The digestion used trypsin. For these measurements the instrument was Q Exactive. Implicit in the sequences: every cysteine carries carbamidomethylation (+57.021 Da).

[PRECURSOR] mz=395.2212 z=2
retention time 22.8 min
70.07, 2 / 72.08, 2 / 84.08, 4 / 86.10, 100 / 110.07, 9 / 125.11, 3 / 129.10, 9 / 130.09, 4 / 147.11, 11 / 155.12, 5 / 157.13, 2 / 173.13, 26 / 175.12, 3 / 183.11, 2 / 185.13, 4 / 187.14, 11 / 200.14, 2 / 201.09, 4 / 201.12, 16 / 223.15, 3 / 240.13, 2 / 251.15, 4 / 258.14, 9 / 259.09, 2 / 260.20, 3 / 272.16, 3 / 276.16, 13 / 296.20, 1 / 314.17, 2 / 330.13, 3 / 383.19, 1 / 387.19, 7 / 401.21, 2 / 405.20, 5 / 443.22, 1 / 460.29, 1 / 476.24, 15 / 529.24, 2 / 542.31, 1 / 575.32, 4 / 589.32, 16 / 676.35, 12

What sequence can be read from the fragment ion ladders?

The precursor at m/z 395.2212 with charge 2+ has a neutral mass of 788.428 Da.

y ions: C-terminus first, starting mass water plus a proton (19.018):
y1 147.11: +128.09 = K
y2 276.16: +129.05 = E
y3 405.20: +129.04 = E
y4 476.24: +71.04 = A
y5 589.32: +113.08 = L/I
y6 676.35: +87.03 = S
Step from the final y ion to the whole peptide (MH+): 113.09 = L/I

Matched peptide: LSLAEEK. Calculated mass: 788.428 Da. These steps cannot tell L from I.

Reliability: 0.99
Annotated peaks: 147.11 [y1], 276.16 [y2], 405.20 [y3], 476.24 [y4], 589.32 [y5], 676.35 [y6], 201.12 [b2], 129.10 [y1-18], 130.09 [y1-17], 258.14 [y2-18], 387.19 [y3-18], 183.11 [b2-18], 296.20 [b3-18], 173.13 [a2], 157.13 [internal-LA-28], 185.13 [internal-LA], 201.09 [internal-AE], 259.09 [internal-EE], 272.16 [internal-SLA], 314.17 [internal-LAE], 330.13 [internal-AEE], 401.21 [internal-SLAE], 84.08 [imm(K-17)], 86.10 [imm(L/I)]